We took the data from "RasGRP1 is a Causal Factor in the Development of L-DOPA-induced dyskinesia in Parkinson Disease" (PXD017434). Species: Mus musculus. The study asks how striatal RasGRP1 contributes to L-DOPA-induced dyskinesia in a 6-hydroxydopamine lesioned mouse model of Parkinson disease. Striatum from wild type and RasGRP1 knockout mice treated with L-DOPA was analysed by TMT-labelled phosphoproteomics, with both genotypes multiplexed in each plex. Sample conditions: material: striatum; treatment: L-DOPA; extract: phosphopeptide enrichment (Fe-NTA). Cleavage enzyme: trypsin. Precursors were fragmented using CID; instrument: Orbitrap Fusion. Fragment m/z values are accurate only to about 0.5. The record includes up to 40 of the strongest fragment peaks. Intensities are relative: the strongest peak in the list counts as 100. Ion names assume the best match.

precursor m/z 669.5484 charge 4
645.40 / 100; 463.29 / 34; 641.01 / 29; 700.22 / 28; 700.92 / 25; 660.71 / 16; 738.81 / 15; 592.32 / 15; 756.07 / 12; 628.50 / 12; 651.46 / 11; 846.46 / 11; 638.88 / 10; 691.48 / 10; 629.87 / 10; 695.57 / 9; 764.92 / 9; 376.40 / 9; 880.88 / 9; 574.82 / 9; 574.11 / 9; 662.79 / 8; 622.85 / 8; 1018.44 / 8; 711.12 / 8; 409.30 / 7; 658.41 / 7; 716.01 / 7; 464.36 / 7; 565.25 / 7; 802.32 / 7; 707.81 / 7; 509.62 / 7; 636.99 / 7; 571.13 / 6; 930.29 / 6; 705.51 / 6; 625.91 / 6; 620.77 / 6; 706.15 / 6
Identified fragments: 376.40 = y1 +K(+229.16); 463.29 = y2 +S; 592.32 = y3 +E; 409.30 = y5(2+) +PQ; 628.50 = y8(2+) +DRS(+79.97); 700.22 = y10(2+) +GS; 764.92 = y11(2+) +E; 802.32 = b6; 1018.44 = b8 +SE; 638.88 = b10(2+) +EE; 711.12 = b12(2+) +GS; 846.46 = b14(2+) +DR; 622.85 = y9-H3PO4(2+); 651.46 = y10-H3PO4(2+); 691.48 = y10-H2O(2+); 716.01 = y11-H3PO4(2+); 756.07 = y11-H2O(2+); 629.87 = b10-H2O(2+); 658.41 = b11-H2O(2+); 880.88 = b15-H3PO4(2+); 645.40 = prec-H3PO4(4+); 464.36 = y2 13C
Possible sequences: {"(+229.16)-AEEEGGSEEEGSDRS(+79.97)PQESK(+229.16)": "90%", "(+229.16)-AEEEGGSEEEGS(+79.97)DRSPQESK(+229.16)": "5%"}
The peaks do not settle the modification site.
Calculated mass: 2674.1649 Da
Mass error: -0.1 ppm
Matched intensity: 65%
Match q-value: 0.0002
Organism: Mus musculus
Order not fixed by the main ion series: A1-G6, S7-E8, G11-S12, D13-R14, P16-Q17